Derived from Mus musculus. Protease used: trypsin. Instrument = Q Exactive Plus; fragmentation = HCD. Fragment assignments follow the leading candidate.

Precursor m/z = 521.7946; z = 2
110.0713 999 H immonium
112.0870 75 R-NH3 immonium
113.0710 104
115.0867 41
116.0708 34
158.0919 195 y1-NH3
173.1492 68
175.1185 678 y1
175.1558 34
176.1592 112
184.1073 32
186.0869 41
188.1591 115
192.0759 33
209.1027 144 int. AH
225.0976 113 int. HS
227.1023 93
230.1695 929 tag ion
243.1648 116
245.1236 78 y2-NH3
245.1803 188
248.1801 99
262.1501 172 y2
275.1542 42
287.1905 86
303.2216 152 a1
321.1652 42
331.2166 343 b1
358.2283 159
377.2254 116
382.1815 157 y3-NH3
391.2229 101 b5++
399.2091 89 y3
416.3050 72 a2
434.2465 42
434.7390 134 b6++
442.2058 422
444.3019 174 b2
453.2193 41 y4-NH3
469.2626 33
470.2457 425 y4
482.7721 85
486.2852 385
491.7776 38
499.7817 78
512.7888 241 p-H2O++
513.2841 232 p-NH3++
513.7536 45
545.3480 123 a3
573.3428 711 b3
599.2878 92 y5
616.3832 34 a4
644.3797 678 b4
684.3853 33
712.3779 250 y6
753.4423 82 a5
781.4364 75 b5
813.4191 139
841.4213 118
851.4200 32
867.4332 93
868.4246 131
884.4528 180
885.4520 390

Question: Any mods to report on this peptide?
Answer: Yes, a TMT 6/10/11-plex tag on the N-terminus.

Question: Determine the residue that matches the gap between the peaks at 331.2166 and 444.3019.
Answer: gap=113.0853; residue=leucine or isoleucine (L/I); residue mass=113.0841

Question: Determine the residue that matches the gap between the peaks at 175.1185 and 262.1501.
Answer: The peaks are 87.0316 apart, matching serine (S) with residue mass 87.0320.

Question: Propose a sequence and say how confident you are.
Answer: {"(+229.16)-TIEAHSR": 0.99}

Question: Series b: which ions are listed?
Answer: b1, b2, b3, b4, b5 and b6.

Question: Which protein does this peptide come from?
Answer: Dihydropyrimidinase-related protein 2 (Dpysl2, O08553), residues 57 to 63.